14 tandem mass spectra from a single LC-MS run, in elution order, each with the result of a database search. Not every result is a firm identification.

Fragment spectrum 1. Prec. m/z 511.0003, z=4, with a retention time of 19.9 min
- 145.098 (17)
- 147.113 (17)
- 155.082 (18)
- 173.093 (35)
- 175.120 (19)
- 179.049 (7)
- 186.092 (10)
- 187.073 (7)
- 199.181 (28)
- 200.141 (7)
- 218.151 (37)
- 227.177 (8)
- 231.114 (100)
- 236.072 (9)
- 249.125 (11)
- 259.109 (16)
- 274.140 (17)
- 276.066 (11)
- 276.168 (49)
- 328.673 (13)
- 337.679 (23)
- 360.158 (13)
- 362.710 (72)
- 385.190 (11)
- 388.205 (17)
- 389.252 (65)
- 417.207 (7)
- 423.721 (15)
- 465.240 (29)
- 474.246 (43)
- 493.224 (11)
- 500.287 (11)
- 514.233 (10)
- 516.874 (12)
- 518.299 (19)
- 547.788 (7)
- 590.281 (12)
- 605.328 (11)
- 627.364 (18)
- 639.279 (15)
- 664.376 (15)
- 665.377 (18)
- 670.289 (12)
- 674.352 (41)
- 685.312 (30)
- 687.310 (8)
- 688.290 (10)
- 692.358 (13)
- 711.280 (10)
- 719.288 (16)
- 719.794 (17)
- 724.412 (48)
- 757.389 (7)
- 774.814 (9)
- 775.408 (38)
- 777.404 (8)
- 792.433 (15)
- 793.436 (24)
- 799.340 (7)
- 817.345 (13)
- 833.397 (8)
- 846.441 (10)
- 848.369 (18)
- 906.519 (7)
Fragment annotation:
147.113	y1+
218.151	y2+
590.281	y5+
833.397	y7+
417.207	y7++
639.279	y11++
200.141	a2+
Match: INAHTVKDDVDDKEQDAK
Confidence: 0.90
Calculated monoisotopic mass: 2039.9760 Da | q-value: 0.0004 | Measured neutral mass: 2039.972 Da

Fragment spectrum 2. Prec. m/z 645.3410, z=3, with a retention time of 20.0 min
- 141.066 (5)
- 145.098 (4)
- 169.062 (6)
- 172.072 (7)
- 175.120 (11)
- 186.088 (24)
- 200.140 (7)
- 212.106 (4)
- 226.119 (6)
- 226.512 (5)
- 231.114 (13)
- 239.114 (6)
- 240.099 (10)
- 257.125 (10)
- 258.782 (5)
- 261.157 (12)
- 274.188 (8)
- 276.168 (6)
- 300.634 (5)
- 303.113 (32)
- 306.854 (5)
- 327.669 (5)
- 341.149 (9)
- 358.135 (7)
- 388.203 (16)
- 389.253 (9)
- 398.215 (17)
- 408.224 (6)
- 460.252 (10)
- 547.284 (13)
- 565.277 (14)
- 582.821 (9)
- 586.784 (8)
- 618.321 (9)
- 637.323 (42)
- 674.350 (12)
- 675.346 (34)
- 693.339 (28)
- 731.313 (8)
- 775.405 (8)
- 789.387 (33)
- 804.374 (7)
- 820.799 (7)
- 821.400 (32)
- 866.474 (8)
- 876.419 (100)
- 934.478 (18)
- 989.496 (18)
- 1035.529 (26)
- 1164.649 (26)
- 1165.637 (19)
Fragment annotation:
261.157	y2+
398.215	y3+
1164.649	y10+
582.821	y10++
186.088	b2+
257.125	b3+
169.062	b2-NH3+
239.114	b3-H2O+
240.099	b3-NH3+
Match: ANANGDVKPQETLVVHNK
Confidence: 0.90
Calculated monoisotopic mass: 1933.0017 Da | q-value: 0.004 | Measured neutral mass: 1933.001 Da
Probably mixed in: MGNISNGASGEVR (2+, m/z 646.30): y1+ 175.120, y2+ 274.188, b3+ 303.113, y4+ 460.252, y5+ 547.284, y6+ 618.321, y7+ 675.346, y8+ 789.387, y9+ 876.419

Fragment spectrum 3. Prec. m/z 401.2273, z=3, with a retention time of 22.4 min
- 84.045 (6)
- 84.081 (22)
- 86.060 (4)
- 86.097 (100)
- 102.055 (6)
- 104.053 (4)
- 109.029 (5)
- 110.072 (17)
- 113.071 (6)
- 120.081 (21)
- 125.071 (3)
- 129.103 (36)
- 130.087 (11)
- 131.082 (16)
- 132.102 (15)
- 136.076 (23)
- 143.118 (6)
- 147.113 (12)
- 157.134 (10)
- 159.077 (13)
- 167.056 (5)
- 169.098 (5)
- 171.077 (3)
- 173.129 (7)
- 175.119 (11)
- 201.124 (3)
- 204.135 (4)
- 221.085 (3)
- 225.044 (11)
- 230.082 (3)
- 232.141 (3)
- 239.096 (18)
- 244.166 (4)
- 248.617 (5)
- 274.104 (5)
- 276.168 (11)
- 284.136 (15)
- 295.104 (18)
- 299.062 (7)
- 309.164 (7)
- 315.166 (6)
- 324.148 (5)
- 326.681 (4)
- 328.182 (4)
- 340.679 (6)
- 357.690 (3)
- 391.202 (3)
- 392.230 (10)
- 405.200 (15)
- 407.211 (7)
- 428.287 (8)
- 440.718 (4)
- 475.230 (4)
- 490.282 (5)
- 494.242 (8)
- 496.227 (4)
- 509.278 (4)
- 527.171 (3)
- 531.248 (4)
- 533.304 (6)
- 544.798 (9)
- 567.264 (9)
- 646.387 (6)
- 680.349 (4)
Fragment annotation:
147.113	y1+
533.304	y4+
646.387	y5+
392.230	y6++
509.278	y8++
544.798	y9++
129.103	y1-H2O+
130.087	y1-NH3+
157.134	a2+
244.166	a3+
84.045	immonium E-H2O
84.081	immonium K-NH3
86.097	immonium L/I
102.055	immonium E
110.072	immonium H
120.081	immonium F
Match: IASFHLETRK
Confidence: 0.99
Calculated monoisotopic mass: 1200.6615 Da | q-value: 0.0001 | Measured neutral mass: 1200.660 Da

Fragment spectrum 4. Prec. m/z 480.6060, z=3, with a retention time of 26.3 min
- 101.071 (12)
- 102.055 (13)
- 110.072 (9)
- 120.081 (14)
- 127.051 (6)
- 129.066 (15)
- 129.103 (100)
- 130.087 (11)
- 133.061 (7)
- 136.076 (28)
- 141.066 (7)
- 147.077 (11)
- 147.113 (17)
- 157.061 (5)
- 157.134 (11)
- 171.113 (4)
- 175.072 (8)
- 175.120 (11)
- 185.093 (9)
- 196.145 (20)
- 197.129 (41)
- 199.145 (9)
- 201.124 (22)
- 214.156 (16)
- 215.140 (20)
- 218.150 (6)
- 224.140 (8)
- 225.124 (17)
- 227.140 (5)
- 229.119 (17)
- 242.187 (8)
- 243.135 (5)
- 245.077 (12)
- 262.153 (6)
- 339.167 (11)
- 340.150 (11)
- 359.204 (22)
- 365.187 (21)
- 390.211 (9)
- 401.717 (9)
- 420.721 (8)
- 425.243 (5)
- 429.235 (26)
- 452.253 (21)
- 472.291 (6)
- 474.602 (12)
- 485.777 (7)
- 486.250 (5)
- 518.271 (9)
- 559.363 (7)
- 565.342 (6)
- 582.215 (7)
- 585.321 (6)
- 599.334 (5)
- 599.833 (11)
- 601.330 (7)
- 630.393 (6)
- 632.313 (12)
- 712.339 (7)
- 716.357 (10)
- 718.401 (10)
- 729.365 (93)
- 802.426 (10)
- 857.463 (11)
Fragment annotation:
175.120	y1+
262.153	y2+
390.211	y3+
518.271	y4+
632.313	y5+
729.365	y6+
365.187	y6++
857.463	y7+
429.235	y7++
485.777	y8++
599.833	y10++
712.339	y6-NH3+
420.721	y7-NH3++
224.140	b2-H2O+
225.124	b2-NH3+
339.167	b3-H2O+
340.150	b3-NH3+
452.253	b4-H2O+
565.342	b5-H2O+
101.071	a1+
214.156	a2+
474.602	prec-H2O+++
Match: QLDLIKPNQQSR
Confidence: 0.99
Calculated monoisotopic mass: 1438.7892 Da | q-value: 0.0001 | Measured neutral mass: 1438.796 Da
Probably mixed in: ELDELPSR (2+, m/z 479.75): b2+ 243.135, y3+ 359.204, y4+ 472.291, y5+ 601.330, y6+ 716.357

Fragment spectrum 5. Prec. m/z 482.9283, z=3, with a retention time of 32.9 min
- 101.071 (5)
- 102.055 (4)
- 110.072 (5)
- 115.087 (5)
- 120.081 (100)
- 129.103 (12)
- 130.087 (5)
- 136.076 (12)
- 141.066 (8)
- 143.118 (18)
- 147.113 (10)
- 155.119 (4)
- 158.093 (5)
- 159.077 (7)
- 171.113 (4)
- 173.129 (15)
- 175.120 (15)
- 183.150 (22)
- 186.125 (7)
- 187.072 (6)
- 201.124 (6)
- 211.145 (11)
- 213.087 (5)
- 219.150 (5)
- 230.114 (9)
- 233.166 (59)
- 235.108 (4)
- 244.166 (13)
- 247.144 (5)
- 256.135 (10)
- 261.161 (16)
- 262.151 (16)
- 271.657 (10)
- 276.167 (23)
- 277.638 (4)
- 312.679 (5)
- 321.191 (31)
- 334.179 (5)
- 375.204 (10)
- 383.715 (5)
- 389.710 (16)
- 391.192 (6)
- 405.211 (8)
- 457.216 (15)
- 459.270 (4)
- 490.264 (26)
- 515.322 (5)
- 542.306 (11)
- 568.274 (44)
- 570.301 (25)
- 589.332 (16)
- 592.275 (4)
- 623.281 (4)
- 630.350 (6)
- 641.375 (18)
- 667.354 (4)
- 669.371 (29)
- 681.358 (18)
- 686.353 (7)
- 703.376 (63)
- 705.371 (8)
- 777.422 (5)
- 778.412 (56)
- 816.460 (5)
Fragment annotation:
175.120	y1+
276.167	y2+
405.211	y3+
568.274	y4+
681.358	y5+
778.412	y6+
389.710	y6++
457.216	b5+
570.301	b6+
669.371	b7+
383.715	b8++
375.204	b8-NH3++
101.071	a2+
158.093	a3+
542.306	a6+
641.375	a7+
102.055	immonium E
136.076	immonium Y
Match: GAGRDIVPLYETR
Confidence: 0.99
Calculated monoisotopic mass: 1445.7627 Da | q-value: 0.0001 | Measured neutral mass: 1445.763 Da
Probably mixed in: FLNVVESR (2+, m/z 482.27): b2+ 261.161, y2+ 262.151, y3+ 391.192, y4+ 490.264, y5+ 589.332, y6+ 703.376, y7+ 816.460

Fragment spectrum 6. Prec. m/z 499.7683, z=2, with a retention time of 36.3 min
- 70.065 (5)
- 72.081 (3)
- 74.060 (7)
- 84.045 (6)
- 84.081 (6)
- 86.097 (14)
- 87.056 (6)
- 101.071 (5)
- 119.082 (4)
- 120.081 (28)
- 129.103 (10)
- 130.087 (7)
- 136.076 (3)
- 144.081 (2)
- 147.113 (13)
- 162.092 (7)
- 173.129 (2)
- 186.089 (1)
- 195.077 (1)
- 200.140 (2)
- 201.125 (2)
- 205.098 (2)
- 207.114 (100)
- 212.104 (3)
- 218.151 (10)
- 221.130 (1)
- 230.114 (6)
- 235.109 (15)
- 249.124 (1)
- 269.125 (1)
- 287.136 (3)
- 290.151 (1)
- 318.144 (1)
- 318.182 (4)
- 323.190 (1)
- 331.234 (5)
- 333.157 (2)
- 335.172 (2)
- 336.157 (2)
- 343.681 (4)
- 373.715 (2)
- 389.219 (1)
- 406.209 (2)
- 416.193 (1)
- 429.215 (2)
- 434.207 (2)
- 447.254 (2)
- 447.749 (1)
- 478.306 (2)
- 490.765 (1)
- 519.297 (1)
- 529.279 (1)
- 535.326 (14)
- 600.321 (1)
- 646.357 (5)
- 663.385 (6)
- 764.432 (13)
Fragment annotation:
147.113	y1+
218.151	y2+
331.234	y3+
478.306	y4+
535.326	y5+
663.385	y6+
764.432	y7+
235.109	b2+
336.157	b3+
129.103	y1-H2O+
130.087	y1-NH3+
200.140	y2-H2O+
201.125	y2-NH3+
646.357	y6-NH3+
373.715	y7-H2O++
447.254	y8-H2O++
318.144	b3-H2O+
207.114	a2+
490.765	prec-H2O++
186.089	int. QG
205.098	int. GF
212.104	int. TQ-H2O
221.130	int. FT-CO
230.114	int. TQ
249.124	int. FT
269.125	int. TQG-H2O
287.136	int. TQG
318.182	int. GFL
333.157	int. QGF
389.219	int. GFLA
434.207	int. FTQG
74.060	immonium T
84.045	immonium Q-NH3
84.081	immonium K-NH3
86.097	immonium L/I
101.071	immonium Q
120.081	immonium F
Match: SFTQGFLAK
Confidence: 0.99
Calculated monoisotopic mass: 997.5233 Da | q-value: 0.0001 | Measured neutral mass: 997.522 Da

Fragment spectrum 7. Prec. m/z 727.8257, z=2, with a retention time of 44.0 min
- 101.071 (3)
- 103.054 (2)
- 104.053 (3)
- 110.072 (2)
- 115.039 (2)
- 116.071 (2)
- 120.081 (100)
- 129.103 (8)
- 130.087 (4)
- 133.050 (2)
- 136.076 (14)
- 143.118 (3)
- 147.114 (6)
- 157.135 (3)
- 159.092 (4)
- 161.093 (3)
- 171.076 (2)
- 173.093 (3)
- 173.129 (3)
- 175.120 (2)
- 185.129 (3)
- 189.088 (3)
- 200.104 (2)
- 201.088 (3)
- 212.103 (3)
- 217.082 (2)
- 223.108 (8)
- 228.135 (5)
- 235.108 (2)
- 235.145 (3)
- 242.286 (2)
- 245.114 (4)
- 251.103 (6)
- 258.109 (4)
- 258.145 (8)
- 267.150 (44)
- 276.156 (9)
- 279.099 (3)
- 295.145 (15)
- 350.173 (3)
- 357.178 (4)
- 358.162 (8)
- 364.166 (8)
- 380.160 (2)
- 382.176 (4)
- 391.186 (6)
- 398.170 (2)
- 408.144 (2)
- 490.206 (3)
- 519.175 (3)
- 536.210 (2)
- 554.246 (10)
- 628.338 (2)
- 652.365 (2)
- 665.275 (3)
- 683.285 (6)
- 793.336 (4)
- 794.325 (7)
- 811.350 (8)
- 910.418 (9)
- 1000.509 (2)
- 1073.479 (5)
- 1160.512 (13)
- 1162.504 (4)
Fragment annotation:
147.114	y1+
276.156	y2+
391.186	y3+
554.246	y4+
683.285	y5+
811.350	y6+
910.418	y7+
1073.479	y8+
1160.512	y9+
295.145	b2+
382.176	b3+
129.103	y1-H2O+
130.087	y1-NH3+
258.145	y2-H2O+
665.275	y5-H2O+
793.336	y6-H2O+
794.325	y6-NH3+
364.166	b3-H2O+
267.150	a2+
223.108	int. SY-CO
228.135	int. VQ
235.108	int. FS
251.103	int. SY
258.109	int. QE
279.099	int. YD
350.173	int. SYV
357.178	int. VQE
380.160	int. FSY-H2O
398.170	int. FSY
408.144	int. EYD
101.071	immonium Q
120.081	immonium F
136.076	immonium Y
Match: FFSYVQEYDEK
Confidence: 0.99
Calculated monoisotopic mass: 1453.6402 Da | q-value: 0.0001 | Measured neutral mass: 1453.637 Da

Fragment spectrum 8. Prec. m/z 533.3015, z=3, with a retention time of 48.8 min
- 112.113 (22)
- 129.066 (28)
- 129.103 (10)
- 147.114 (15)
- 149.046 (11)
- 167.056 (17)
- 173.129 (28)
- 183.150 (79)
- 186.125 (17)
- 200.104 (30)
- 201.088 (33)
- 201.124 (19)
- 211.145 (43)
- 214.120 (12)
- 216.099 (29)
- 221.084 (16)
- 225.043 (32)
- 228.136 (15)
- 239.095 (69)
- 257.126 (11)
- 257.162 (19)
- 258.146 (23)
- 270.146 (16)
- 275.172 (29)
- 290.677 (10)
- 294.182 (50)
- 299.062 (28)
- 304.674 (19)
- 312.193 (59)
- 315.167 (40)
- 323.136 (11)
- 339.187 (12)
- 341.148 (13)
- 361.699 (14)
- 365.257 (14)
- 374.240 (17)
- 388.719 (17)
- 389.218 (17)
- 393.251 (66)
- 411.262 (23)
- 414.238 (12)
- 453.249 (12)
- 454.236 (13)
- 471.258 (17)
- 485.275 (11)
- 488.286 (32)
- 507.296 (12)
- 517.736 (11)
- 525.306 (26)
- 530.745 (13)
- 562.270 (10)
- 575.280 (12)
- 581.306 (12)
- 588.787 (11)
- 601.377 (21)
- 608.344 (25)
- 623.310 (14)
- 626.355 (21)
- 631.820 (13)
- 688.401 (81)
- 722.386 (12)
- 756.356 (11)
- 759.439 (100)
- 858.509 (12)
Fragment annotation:
147.114	y1+
374.240	y3+
858.509	y7+
228.136	b2+
626.355	b5+
129.103	y1-H2O+
485.275	y4-H2O+
608.344	b5-H2O+
304.674	b5-H2O++
722.386	b6-H2O+
361.699	b6-H2O++
Match: LNRLENLLEEINK
Confidence: 0.90
Calculated monoisotopic mass: 1596.8835 Da | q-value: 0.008 | Measured neutral mass: 1596.883 Da

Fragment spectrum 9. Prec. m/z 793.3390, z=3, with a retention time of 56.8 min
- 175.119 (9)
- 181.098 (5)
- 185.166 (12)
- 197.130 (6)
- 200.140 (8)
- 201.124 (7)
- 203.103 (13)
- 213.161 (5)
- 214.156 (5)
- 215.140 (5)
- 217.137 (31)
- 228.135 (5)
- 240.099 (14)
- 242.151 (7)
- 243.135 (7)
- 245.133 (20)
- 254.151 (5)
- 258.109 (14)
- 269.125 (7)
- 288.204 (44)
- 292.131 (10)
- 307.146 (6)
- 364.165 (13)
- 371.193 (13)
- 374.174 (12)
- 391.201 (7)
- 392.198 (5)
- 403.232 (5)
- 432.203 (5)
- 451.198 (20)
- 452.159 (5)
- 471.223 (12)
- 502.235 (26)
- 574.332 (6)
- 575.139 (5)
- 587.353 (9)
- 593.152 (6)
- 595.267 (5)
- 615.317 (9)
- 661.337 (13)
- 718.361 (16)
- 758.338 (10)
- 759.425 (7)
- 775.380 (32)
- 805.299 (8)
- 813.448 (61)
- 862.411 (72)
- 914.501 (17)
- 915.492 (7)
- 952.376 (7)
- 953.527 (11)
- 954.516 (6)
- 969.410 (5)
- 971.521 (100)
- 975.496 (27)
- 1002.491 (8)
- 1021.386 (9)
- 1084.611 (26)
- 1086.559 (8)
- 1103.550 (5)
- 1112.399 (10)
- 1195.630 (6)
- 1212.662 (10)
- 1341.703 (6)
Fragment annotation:
307.146	y2+
364.165	y3+
451.198	y4+
661.337	y6+
718.361	y7+
775.380	y8+
862.411	y9+
975.496	y10+
1103.550	y11+
213.161	b2+
805.299	b7+
952.376	b8+
1112.399	b9+
185.166	a2+
452.159	int. C(+57.02)YQ
Match: LVSC(+57.02)DDDFC(+57.02)YQISGGPLSGC(+57.02)K
Confidence: 0.99
Calculated monoisotopic mass: 2377.0025 Da | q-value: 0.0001 | Measured neutral mass: 2376.995 Da
Probably mixed in: MLEQIGTPEALDLR (2+, m/z 793.42): y1+ 175.119, b2+ 245.133, y2+ 288.204, b3+ 374.174, y3+ 403.232, b4+ 502.235, y5+ 587.353, b5+ 615.317, y7+ 813.448, y8+ 914.501, y9+ 971.521, y11+ 1212.662, y12+ 1341.703

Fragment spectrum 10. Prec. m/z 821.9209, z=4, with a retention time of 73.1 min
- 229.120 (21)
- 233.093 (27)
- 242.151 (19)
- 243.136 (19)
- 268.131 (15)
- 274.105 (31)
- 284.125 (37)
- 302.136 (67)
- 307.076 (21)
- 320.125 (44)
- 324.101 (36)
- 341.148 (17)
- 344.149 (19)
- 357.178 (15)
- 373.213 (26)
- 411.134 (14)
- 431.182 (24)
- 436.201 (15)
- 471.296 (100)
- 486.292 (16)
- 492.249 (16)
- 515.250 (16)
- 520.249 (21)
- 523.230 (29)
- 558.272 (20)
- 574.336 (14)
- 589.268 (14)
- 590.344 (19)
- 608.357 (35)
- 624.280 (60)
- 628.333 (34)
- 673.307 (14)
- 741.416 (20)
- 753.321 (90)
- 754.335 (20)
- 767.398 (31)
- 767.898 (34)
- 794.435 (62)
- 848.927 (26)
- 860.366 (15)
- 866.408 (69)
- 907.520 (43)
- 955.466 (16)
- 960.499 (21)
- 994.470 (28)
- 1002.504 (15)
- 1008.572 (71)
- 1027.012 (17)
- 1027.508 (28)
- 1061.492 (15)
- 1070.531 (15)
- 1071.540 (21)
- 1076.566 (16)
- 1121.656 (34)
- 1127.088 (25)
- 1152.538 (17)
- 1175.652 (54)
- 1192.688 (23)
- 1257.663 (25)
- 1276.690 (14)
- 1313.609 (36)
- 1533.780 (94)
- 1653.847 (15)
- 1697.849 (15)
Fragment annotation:
471.296	y4+
608.357	y5+
794.435	y6+
907.520	y7+
1008.572	y8+
1121.656	y9+
1192.688	y10+
1076.566	y19++
1127.088	y20++
302.136	b3+
284.125	b3-H2O+
344.149	int. DVE
431.182	int. SDVE
Match: VSDVELEFLTGSNKIDDETALTLWHPNLK
Confidence: 0.90
Calculated monoisotopic mass: 3283.6612 Da | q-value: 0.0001 | Measured neutral mass: 3283.654 Da

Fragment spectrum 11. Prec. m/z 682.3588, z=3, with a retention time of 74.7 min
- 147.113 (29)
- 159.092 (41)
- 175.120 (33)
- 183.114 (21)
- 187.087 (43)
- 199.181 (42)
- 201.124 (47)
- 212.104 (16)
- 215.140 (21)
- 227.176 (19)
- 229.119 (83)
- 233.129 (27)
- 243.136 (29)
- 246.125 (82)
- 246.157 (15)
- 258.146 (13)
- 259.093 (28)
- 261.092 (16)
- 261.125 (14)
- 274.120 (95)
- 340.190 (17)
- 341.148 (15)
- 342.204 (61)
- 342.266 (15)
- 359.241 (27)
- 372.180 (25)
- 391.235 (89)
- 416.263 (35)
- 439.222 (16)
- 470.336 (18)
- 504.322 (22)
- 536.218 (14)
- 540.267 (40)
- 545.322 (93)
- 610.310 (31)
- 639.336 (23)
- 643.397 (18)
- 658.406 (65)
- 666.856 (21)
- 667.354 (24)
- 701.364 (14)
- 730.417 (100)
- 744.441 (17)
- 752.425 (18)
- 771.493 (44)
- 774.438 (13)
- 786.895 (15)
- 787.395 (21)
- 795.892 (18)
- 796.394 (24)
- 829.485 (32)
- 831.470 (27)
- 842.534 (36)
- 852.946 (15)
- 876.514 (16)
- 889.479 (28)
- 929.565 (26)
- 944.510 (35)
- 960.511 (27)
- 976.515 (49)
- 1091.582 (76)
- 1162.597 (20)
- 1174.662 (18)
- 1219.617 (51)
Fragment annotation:
147.113	y1+
439.222	y3+
540.267	y4+
639.336	y5+
752.425	y6+
889.479	y7+
976.515	y8+
1162.597	y9+
1219.617	y10+
610.310	y10++
666.856	y11++
795.892	y13++
229.119	b2+
342.204	b3+
258.146	y2-H2O+
786.895	y13-H2O++
787.395	y13-NH3++
201.124	a2+
372.180	int. LEE
159.092	immonium W
667.354	y11++ isotope
796.394	y13++ isotope
Match: LDLLEEIGWSHLVTYEK
Confidence: 0.99
Calculated monoisotopic mass: 2044.0517 Da | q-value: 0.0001 | Measured neutral mass: 2044.055 Da

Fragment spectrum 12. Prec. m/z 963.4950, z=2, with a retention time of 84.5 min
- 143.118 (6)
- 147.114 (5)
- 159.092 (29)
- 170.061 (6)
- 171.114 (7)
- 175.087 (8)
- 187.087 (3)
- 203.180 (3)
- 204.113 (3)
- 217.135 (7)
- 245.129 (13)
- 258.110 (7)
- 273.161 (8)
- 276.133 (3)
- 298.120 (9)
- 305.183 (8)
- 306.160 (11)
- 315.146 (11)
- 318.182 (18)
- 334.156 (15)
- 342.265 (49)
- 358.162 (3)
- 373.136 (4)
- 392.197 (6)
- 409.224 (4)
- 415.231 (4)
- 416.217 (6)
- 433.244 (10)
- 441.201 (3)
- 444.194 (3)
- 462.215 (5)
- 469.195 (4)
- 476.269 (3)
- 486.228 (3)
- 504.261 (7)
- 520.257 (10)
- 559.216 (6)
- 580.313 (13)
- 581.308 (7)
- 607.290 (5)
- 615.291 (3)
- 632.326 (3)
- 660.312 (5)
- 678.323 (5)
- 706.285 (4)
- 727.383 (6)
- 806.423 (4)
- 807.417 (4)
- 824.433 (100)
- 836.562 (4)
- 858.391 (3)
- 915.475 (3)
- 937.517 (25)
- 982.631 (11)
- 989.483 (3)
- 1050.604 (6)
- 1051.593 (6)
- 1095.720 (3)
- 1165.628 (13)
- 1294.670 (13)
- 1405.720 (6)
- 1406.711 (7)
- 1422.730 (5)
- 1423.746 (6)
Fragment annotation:
147.114	y1+
305.183	y3+
433.244	y4+
580.313	y5+
727.383	y6+
824.433	y7+
937.517	y8+
1050.604	y9+
1165.628	y10+
1294.670	y11+
1422.730	y12+
171.114	b2+
318.182	b3+
504.261	b4+
632.326	b5+
989.483	b8+
415.231	y4-H2O+
416.217	y4-NH3+
806.423	y7-H2O+
807.417	y7-NH3+
1405.720	y12-NH3+
615.291	b5-NH3+
858.391	b7-H2O+
143.118	a2+
476.269	a4+
217.135	int. PF-CO
245.129	int. PF
258.110	int. QE
276.133	int. FQ
306.160	int. FW-CO
315.146	int. WQ
334.156	int. FW
358.162	int. EDI
373.136	int. QED
392.197	int. PFF
462.215	int. FWQ
520.257	int. PFFQ
559.216	int. WQED
607.290	int. PFFQS
678.323	int. PFFQSA
159.092	immonium W
1423.746	y12+ isotope
Match: GIFWQEDIIPFFQSAK
Confidence: 0.99
Calculated monoisotopic mass: 1924.9723 Da | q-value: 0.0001 | Measured neutral mass: 1924.975 Da

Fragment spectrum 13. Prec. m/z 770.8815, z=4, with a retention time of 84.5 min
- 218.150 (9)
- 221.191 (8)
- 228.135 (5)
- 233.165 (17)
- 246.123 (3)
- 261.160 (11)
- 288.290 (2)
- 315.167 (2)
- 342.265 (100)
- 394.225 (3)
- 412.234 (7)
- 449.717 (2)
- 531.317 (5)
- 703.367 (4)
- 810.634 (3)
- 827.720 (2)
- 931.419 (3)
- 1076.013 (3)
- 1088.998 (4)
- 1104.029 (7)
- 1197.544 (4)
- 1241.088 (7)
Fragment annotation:
218.150	y2+
531.317	y5+
703.367	y7+
1104.029	y21++
261.160	b2+
315.167	y3-H2O+
233.165	a2+
228.135	int. IGG
Match: LFIGGLSWGTDDASLRDAFAHFGDVVDAK
Confidence: 0.60
Measured neutral mass: 3079.497 Da

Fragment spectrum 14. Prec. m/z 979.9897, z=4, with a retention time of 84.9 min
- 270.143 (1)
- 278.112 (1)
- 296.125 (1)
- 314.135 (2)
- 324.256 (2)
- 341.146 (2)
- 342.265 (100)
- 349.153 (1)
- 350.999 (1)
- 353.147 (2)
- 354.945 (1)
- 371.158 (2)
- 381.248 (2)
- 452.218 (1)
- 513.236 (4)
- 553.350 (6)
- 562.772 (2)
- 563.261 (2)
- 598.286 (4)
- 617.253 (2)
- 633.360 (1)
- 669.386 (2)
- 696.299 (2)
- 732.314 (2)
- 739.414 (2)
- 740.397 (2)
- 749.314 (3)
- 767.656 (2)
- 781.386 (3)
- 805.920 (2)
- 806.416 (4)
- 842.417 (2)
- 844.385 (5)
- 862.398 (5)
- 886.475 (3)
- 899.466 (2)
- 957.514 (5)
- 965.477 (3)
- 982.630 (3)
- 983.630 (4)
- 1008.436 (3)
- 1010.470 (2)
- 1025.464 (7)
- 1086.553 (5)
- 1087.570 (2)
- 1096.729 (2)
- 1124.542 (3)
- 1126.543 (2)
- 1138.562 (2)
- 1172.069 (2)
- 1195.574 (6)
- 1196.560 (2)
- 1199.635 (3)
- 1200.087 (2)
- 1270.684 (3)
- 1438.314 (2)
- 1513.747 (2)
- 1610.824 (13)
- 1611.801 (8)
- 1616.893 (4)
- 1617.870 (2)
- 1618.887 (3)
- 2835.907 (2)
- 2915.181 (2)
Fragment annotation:
553.350	y5+
739.414	y7+
886.475	y8+
957.514	y9+
1086.553	y10+
1199.635	y11+
1270.684	y12+
1610.824	y15+
805.920	y15++
965.477	y18++
781.386	y22+++
1200.087	y23++
749.314	b7+
862.398	b8+
1025.464	b9+
1124.542	b10+
1195.574	b11+
844.385	b8-H2O+
1008.436	b9-NH3+
296.125	int. PDT-H2O
314.135	int. PDT
341.146	int. PDQ
371.158	int. GPDT
381.248	int. VAPL
806.416	y15++ isotope
Match: NPAYSDTLYVAPLIGPDTVSTMPDQALEAFADHGIVK
Confidence: 0.90
Calculated monoisotopic mass: 3915.9241 Da | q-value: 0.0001 | Measured neutral mass: 3915.930 Da

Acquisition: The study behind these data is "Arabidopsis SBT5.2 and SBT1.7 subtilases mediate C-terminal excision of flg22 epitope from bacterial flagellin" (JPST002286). Experimental condition: organism: Arabidopsis thaliana; strain: Columbia; material: submerged culture medium; genotype: wild type; medium: B5 liquid medium with 1% sucrose; extract: Lys-C/trypsin digest. Protein digestion was performed with trypsin. Instrument and fragmentation method: Q Exactive, HCD.